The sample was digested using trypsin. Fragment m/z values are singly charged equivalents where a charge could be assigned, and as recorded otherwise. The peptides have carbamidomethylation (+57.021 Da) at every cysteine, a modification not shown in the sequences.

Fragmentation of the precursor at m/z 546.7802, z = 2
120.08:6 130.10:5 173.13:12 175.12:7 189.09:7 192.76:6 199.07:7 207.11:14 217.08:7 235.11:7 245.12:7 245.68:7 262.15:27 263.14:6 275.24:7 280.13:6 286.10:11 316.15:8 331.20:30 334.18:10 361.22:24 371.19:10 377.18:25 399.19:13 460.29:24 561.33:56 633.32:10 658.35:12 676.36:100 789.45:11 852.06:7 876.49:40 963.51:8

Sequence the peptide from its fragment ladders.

Precursor m/z = 546.7802, charge = 2+, neutral mass = 1091.546 Da.

Start at 19.018 (water plus a proton) and follow the y series from the C-terminus:
y1 175.12: +156.10 = R
y2 262.15: +87.03 = S
y3 361.22: +99.07 = V
y4 460.29: +99.07 = V
y5 561.33: +101.04 = T
y6 676.36: +115.03 = D
y7 789.45: +113.09 = L/I
y8 876.49: +87.04 = S
y9 963.51: +87.02 = S
MH+ exceeds the last y ion by 129.04, corresponding to E

The peptide assignment is ESSLDTVVSR, for which the calculated mass is 1091.546 Da. The mass differences alone cannot distinguish L from I.

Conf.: 0.99
What each peak is: 175.12 is y_1, 189.09 is a_2, 199.07 is b_2-H2O, 217.08 is b_2, 245.12 is y_2-NH3, 262.15 is y_2, 286.10 is b_3-H2O, 361.22 is y_3, 399.19 is b_4-H2O, 460.29 is y_4, 561.33 is y_5, 658.35 is y_6-H2O, 676.36 is y_6, 789.45 is y_7, 876.49 is y_8, 963.51 is y_9